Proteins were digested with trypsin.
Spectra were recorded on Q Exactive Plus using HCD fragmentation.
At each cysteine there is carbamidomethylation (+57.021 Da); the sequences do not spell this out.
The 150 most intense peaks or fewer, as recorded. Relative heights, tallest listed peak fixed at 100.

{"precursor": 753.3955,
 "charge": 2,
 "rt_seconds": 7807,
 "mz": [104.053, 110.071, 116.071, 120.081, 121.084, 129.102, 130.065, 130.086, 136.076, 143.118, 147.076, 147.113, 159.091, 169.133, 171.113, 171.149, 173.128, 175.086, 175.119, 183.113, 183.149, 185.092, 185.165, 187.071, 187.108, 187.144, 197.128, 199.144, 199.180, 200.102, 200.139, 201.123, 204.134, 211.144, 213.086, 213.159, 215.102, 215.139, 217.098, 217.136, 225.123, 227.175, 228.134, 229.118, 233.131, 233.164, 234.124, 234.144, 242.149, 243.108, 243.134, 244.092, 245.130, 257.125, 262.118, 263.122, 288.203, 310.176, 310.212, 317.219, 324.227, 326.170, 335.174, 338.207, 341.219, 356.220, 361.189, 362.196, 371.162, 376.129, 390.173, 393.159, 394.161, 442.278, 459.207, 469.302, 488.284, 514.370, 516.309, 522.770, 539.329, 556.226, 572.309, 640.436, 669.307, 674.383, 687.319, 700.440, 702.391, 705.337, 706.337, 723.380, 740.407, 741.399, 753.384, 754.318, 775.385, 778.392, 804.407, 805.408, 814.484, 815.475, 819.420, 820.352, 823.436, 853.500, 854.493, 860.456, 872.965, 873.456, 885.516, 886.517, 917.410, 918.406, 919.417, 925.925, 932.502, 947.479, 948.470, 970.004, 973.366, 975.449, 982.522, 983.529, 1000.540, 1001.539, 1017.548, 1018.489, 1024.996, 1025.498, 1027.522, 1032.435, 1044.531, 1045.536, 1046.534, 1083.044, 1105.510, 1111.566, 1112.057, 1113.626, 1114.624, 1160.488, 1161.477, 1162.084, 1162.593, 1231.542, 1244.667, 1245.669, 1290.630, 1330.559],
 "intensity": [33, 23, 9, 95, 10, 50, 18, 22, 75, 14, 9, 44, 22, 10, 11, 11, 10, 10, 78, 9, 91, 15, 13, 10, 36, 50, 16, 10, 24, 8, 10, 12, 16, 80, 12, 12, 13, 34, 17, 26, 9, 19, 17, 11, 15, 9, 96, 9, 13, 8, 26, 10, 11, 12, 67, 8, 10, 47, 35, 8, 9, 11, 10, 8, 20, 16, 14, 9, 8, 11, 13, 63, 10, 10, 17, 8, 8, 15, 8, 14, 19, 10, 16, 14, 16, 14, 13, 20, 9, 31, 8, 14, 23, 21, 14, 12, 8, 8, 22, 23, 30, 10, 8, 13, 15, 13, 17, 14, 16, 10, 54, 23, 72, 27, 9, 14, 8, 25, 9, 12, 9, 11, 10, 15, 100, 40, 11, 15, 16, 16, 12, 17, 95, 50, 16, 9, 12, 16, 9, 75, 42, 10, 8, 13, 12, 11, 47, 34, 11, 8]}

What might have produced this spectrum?
NFMLDANGELLIR
Match confidence: 99%
Runners-up: none found

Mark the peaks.
y9 1000.540
a2 234.124
imm(F) 120.081
y1 175.119
y10 1113.626
b2 262.118
b3 393.159
y8 885.516
y11 1244.667
y10 isotope 1114.624
y9 isotope 1001.539
y11 isotope 1245.669
imm(M) 104.053
y7 814.484
y8 isotope 886.517
y6 700.440
int. ELL 356.220
y4 514.370
b3-NH3 376.129
imm(F) isotope 121.084
b3 isotope 394.161
y2 288.203
y9-H2O 982.522
int. ANG 243.108
b2 isotope 263.122
int. ELLI 469.302
int. ELL-H2O 338.207

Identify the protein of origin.
Contactin-1 (Cntn1, P12960), residues 561 to 573.

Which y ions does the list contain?
y1, y2, y4, y6, y7, y8, y9, y10 and y11.